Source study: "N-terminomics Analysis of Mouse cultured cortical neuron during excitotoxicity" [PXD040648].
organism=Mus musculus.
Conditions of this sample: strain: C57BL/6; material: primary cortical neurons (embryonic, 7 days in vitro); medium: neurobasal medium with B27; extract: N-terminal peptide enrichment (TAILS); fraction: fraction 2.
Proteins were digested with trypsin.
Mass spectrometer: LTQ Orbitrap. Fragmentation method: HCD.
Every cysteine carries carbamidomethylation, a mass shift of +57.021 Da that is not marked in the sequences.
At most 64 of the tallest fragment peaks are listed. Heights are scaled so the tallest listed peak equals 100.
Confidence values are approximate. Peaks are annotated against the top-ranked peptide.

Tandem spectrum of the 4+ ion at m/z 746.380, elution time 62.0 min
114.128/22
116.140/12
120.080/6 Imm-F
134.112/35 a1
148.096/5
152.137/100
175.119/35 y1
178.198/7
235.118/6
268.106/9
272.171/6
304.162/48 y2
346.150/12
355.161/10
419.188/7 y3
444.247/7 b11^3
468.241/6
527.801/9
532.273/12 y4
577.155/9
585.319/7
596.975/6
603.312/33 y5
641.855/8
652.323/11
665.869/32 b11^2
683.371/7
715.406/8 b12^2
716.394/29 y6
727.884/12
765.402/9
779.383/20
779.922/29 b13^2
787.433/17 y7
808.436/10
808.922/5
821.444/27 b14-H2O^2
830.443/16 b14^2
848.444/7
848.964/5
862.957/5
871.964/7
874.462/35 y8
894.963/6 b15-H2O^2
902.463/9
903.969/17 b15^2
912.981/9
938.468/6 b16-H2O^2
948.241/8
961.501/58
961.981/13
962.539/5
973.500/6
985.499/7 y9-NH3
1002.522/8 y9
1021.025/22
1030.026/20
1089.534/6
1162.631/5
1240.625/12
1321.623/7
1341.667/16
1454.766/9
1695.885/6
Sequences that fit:
#1 (+32.06)-EDFGPEK(+32.06)K(+32.06)TSDVETM(+15.99)SSQSALALDER, 90%
Calculated monoisotopic mass: 2981.4929 Da
Intensity explained: 44%
Bond coverage: 14 of 25
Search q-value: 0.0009
Protein: Microtubule-associated protein 1B (Map1b, P14873)
Position in protein: 1465-1490
Observed mass: 2981.491 Da
Order not shown by the fragments: E1-D11